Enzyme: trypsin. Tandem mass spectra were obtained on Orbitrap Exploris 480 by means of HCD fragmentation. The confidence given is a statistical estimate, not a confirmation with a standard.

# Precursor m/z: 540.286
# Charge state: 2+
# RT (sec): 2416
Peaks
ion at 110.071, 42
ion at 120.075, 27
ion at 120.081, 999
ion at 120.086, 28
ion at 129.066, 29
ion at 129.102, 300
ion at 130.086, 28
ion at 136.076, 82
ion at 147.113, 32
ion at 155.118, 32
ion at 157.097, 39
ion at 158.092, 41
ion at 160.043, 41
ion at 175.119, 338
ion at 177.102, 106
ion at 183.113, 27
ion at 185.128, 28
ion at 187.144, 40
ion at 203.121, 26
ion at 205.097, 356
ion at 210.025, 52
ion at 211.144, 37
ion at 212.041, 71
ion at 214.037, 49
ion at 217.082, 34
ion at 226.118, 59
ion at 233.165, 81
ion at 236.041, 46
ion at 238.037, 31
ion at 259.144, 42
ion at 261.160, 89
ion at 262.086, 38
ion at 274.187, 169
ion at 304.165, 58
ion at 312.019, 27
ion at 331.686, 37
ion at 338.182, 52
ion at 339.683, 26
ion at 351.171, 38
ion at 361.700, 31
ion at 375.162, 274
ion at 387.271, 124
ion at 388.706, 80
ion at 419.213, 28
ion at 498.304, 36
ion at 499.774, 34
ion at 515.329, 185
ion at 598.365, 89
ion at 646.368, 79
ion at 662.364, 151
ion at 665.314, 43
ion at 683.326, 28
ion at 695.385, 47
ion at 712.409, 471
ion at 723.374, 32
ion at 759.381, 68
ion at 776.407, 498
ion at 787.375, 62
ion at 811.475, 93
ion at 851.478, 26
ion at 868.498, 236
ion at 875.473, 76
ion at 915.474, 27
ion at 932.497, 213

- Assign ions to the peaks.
  175.12 -> y1 | 274.19 -> y2 | 387.27 -> y3 | 515.33 -> y4 | 662.36 -> y5 | 331.69 -> y5^2+ | 776.41 -> y6 | 388.71 -> y6^2+ | 875.47 -> y7 | 932.50 -> y8 | 205.10 -> b2 | 304.17 -> b3 | 158.09 -> y1-NH3 | 498.30 -> y4-NH3 | 598.37 -> y5-CH4SO | 712.41 -> y6-CH4SO | 759.38 -> y6-NH3 | 811.48 -> y7-CH4SO | 868.50 -> y8-CH4SO | 915.47 -> y8-NH3 | 177.10 -> a2 | 129.10 -> int. GV-CO | 157.10 -> int. GV | 262.09 -> int. NM[+15.9949] | 120.08 -> Imm-F

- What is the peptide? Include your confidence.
  FGVNM[+15.9949]QIVR
Assignment confidence: 0.99
Could also be: n/a

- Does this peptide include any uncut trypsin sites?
  No missed cleavages.